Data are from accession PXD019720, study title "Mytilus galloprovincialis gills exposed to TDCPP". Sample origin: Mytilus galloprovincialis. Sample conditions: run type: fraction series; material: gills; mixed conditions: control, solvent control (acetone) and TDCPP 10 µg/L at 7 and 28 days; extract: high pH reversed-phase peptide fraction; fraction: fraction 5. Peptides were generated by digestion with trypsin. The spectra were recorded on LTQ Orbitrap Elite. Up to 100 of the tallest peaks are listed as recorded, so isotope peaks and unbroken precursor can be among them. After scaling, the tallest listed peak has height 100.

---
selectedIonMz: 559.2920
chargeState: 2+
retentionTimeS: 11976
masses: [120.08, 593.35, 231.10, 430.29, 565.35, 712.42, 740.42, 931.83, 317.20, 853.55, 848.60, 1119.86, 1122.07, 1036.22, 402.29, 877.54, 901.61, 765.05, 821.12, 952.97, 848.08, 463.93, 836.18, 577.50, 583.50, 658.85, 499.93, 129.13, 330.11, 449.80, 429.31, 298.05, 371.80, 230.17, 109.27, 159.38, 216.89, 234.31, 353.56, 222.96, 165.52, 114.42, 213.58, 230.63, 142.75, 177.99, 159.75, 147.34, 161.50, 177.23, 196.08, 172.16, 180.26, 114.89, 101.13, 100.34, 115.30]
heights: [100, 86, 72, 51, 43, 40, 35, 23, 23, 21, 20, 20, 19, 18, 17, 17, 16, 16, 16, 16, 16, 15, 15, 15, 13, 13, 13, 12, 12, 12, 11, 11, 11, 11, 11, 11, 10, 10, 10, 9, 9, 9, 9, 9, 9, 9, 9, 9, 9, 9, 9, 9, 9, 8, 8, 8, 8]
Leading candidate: [TMT6plex]-SLYFFPD
ID confidence: strong
Alternatives: none
Mods: a TMT 6/10/11-plex tag on the N-terminus; Molecular formula: C53[13C]4H77N8[15N]O14; Calculated monoisotopic mass: 1116.5695 Da; Share of listed intensity explained: 46%; Source protein: Caspase 2 (MGAL_10B042331, A0A8B6BZ93); Protein positions: 401-407; Measured neutral mass: 1116.569 Da; Residues the ladder does not order: P6-D7
Fragment annotation:
y(2): 231.10
b(1): 317.20
b(2): 430.29
b(3): 593.35
b(4): 740.42
a(2): 402.29
a(3): 565.35
a(4): 712.42
immonium F: 120.08
cleaved tag: 230.17
tag reporter: 129.13